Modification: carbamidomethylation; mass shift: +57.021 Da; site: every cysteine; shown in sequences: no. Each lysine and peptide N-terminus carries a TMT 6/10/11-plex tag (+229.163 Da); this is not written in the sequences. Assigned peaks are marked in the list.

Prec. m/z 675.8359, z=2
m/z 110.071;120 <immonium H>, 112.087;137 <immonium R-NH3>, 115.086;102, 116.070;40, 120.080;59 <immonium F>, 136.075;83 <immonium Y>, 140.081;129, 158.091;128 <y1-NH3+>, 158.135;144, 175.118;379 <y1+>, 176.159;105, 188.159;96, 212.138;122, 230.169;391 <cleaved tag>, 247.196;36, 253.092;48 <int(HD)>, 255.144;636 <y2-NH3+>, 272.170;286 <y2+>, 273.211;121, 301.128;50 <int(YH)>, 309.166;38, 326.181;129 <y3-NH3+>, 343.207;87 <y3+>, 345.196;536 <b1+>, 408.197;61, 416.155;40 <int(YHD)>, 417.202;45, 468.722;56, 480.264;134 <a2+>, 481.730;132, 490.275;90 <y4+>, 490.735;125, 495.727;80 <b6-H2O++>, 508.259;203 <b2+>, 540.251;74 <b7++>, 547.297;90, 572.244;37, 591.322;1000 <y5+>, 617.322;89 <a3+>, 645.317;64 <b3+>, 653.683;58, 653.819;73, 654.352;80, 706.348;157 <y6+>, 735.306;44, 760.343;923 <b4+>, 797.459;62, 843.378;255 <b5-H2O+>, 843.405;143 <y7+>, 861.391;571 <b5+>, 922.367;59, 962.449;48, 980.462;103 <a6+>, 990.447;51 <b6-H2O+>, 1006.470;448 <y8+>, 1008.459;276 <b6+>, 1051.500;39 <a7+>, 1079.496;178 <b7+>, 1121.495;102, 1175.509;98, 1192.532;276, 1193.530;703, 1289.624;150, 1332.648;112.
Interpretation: DYHDTFAPR, 99%
Precursor mass error: +0.4 ppm
Backbone bonds with an ion: 8 of 8
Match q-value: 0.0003
Protein match: LIM zinc-binding domain-containing protein (NEMVEDRAFT_v1g104924, A7S548)
Order taken from the database: none

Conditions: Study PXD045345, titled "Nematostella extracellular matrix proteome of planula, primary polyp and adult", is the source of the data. The analysed material came from Nematostella vectensis. Experimental condition: material: decellularized mesoglea (extracellular matrix). Digestion protease: trypsin. Acquisition instrument: Q Exactive.